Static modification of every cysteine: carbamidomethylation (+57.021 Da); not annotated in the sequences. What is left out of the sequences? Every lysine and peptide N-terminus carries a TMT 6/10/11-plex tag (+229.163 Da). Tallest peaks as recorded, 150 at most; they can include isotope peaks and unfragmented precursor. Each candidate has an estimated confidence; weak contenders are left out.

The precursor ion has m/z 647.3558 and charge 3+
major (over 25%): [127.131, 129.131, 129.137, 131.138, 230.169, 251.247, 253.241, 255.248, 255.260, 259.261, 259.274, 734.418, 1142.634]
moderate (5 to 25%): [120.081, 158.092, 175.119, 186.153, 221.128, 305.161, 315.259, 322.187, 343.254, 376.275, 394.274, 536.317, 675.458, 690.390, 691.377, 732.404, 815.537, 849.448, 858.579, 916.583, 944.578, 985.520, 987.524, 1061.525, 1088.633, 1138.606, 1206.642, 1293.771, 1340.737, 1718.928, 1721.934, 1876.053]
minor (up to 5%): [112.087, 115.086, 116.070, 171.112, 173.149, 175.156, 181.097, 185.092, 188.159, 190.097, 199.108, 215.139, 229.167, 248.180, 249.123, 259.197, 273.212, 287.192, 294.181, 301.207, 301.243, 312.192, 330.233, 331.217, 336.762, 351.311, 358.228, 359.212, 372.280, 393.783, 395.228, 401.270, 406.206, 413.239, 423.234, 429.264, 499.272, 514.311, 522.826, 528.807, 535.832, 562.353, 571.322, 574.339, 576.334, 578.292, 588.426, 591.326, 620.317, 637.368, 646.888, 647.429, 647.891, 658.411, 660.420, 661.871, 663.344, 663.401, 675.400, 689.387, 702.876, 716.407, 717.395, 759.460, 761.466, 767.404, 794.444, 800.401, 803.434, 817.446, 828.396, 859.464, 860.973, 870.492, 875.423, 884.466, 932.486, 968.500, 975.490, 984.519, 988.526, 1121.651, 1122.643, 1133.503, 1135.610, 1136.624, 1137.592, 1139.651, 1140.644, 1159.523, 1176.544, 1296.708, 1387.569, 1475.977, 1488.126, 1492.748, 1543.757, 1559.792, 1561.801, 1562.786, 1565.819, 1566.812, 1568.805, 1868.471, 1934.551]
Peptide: IKDEM(ox)DPTLTFR, almost certain, 99%
Modified residues: oxidation on M5 | Molecular formula: C80[13C]8H144N18[15N]2O26S | Calculated mass: 1939.0490 Da | Mass error: -1.8 ppm | Cleavages seen: 10 of 11 | Protein match: Succinate dehydrogenase [ubiquinone] iron-sulfur subunit, mitochondrial (MGAL_10B013957, A0A8B6BH70) | Protein positions: 77-88 | Taxon: Mytilus galloprovincialis | Order taken from the database: K2-D3
Annotation:
| m/z | ion |
|---|---|
| 112.087 | imm R-NH3 |
| 120.081 | imm F |
| 127.131 | reporter |
| 129.131 | reporter |
| 129.137 | reporter |
| 131.138 | reporter |
| 158.092 | y1-NH3+ |
| 175.119 | y1+ |
| 230.169 | intact tag |
| 294.181 | int(PTL-H2O) |
| 305.161 | y2-NH3+ |
| 312.192 | int(PTL) |
| 315.259 | a1+ |
| 322.187 | y2+ |
| 343.254 | b1+ |
| 406.206 | y3-NH3+ |
| 413.239 | int(PTLT) |
| 423.234 | y3+ |
| 536.317 | y4+ |
| 637.368 | y5+ |
| 702.876 | b8++ |
| 716.407 | y6-H2O+ |
| 717.395 | y6-NH3+ |
| 734.418 | y6+ |
| 815.537 | b3+ |
| 849.448 | y7+ |
| 916.583 | a4+ |
| 932.486 | y8-CH4SO+ |
| 944.578 | b4+ |
| 1061.525 | y9-CH4SO+ |
| 1176.544 | y10-CH4SO+ |
| 1206.642 | b6+ |
| 1340.737 | b8-CH4SO+ |

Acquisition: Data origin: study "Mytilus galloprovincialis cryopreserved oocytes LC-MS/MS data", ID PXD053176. The sample is from Mytilus galloprovincialis. Experimental condition: material: oocytes; multiplexed conditions: seawater control, DMSO 1.5 M, ethylene glycol 1.5 M, each cryoprotectant with flash freezing or monitored slow freezing; fraction: 5. Proteins were digested with trypsin. Data acquired on LTQ Orbitrap Elite.